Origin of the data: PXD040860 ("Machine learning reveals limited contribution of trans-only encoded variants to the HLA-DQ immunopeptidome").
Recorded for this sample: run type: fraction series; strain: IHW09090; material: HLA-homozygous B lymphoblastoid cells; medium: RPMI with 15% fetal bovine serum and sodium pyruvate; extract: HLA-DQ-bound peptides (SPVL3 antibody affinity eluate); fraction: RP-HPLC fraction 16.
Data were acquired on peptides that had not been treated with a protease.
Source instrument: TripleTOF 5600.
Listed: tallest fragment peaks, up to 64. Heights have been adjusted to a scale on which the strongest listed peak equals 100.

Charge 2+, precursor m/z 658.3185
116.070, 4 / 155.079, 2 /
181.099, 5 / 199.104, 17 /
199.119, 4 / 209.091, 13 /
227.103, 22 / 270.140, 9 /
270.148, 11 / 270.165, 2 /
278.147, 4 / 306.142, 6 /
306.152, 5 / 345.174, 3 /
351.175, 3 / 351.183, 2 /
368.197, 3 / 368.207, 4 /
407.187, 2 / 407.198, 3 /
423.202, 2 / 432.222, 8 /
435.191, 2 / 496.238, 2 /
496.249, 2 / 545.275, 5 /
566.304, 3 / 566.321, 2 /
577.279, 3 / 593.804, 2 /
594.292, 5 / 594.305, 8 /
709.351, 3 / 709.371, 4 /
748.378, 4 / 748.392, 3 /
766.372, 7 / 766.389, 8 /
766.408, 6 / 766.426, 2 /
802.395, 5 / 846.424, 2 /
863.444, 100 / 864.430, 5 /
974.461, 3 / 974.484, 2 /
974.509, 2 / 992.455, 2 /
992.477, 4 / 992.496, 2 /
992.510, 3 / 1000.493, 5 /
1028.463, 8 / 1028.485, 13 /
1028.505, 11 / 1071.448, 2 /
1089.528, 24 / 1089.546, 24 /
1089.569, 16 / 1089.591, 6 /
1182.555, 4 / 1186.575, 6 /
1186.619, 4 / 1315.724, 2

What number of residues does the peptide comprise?
The peptide has 13 residues.

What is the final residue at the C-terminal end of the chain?
The residue is proline (P).

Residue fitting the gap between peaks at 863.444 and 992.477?
The step is 129.033; glutamate (E) has residue mass 129.043 and matches it.

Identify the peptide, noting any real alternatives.
EPPEPGGRPEPGP
Assignment confidence: very strong

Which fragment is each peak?
116.070 (y(1)), 199.104 (a(2)), 209.091 (b(2)-18), 227.103 (b(2)), 270.148 (y(3)), 306.142 (b(3)-18), 368.207 (internal-PGGR), 432.222 (y(9)(2+)), 435.191 (b(4)-18), 496.238 (y(5)), 545.275 (y(11)(2+)), 593.804 (y(12)(2+)), 709.371 (y(7)), 748.378 (y(8)-18), 766.389 (y(8)), 802.395 (b(8)-18), 846.424 (y(9)-17), 863.444 (y(9)), 974.461 (y(10)-18), 992.477 (y(10)), 1028.485 (b(10)-18), 1089.528 (y(11)), 1182.555 (b(12)-18), 1186.575 (y(12))

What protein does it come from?
Proteasome activator complex subunit 4 (PSME4, Q14997), residues 11 to 23.

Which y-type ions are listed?
y1, y3, y5, y7, y8, y9, y10, y11 and y12.

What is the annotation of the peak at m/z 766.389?
m/z 766.389 is due to y(8), that is, the last 8 residues (GGRPEPGP), charge 1+.